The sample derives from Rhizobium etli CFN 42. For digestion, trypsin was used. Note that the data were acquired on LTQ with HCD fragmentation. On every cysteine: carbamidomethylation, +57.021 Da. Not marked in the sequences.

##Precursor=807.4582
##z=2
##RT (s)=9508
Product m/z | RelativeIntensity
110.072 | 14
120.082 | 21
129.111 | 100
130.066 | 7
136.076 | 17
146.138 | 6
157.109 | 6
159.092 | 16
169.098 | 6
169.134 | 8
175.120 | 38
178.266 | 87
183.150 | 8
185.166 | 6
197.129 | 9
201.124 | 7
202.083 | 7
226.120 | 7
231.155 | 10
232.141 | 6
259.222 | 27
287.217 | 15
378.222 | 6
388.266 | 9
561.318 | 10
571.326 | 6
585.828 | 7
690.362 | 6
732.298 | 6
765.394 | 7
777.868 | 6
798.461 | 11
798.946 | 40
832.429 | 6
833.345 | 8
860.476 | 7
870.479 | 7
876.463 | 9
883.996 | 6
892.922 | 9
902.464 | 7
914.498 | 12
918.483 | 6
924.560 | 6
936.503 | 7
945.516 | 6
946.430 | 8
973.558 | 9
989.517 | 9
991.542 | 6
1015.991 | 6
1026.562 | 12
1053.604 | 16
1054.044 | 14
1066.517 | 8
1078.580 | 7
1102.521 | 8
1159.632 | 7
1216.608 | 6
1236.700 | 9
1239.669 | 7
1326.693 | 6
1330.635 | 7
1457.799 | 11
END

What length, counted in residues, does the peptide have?
It has 13 residues.

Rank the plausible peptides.
REIIIGLEEWLSR (secure)

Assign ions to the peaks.
* 129.111 = a1
* 157.109 = y1-H2O
* 159.092 = W immonium
* 175.120 = y1
* 561.318 = y4
* 690.362 = y5
* 798.461 = precursor-H2O(2+)
* 798.946 = precursor-NH3(2+)
* 924.560 = b8
* 989.517 = y8
* 1053.604 = b9
* 1239.669 = b10
* 1457.799 = y12

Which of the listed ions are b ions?
b8, b9 and b10.

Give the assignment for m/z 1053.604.
The ion b9 gives the peak at m/z 1053.604; it corresponds to the first 9 residues (REIIIGLEE), charge 1+.

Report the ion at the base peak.
The identity of the m/z 129.111 peak is a1: the first residue (R), charge 1+, minus CO.